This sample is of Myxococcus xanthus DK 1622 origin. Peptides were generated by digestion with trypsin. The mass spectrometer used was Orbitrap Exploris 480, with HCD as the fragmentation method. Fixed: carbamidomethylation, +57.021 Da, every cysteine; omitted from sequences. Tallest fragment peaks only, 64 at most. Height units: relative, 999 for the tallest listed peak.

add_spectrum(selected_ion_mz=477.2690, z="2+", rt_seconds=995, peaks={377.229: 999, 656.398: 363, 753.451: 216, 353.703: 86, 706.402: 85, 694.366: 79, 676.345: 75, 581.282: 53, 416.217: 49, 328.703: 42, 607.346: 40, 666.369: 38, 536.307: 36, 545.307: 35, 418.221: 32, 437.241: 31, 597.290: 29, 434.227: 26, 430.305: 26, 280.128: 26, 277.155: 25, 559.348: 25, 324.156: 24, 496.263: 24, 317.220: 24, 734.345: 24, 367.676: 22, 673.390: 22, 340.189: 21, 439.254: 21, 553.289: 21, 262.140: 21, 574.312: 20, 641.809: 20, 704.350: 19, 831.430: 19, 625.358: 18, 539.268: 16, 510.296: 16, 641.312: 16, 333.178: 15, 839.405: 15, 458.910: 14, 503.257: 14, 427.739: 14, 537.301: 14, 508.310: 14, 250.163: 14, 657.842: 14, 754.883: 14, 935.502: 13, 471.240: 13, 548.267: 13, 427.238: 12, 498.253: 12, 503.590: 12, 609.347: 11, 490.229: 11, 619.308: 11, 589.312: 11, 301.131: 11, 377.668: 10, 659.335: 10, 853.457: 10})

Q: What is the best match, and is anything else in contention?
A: EAPPELVAK
Confidence in the match: confident

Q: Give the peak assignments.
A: y3+ at 317.220, y4+ at 430.305, y5+ at 559.348, y6+ at 656.398, y6++ at 328.703, y7+ at 753.451, y7++ at 377.229, b3-H2O+ at 280.128, b6-H2O+ at 619.308, int(PPE) at 324.156, int(PEL) at 340.189, int(PPEL) at 437.241, int(PELV) at 439.254, int(PELVA) at 510.296, int(PPELV) at 536.307, int(PPELVA) at 607.346

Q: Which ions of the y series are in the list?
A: y3, y4, y5, y6 and y7.